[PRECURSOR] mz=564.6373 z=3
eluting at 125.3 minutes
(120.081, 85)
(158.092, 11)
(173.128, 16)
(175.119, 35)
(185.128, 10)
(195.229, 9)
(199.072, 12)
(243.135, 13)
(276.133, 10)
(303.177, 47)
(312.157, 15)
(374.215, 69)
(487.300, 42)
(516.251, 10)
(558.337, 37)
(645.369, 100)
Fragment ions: imm F (120.081); y1-NH3 (158.092); y1 (175.119); int AL (185.128); b2-H2O (199.072); int LE (243.135); int FGA (276.133); y3 (303.177); b3-H2O (312.157); y4 (374.215); y5 (487.300); b5-H2O (516.251); y6 (558.337); y7 (645.369)
Proposed peptides:
1. ESLFGALESLSAIAGAR, 0.90
Formula: C74H122N20O25; Calculated mass: 1690.8890 Da; Backbone bonds with an ion: 6 of 16; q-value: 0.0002; Neutral mass: 1690.890 Da

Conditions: This one is from Microbacterium sp. Conditions of this sample: strain: HG3. Enzyme used for proteolysis: trypsin. Mass spectrometer: Q Exactive HF.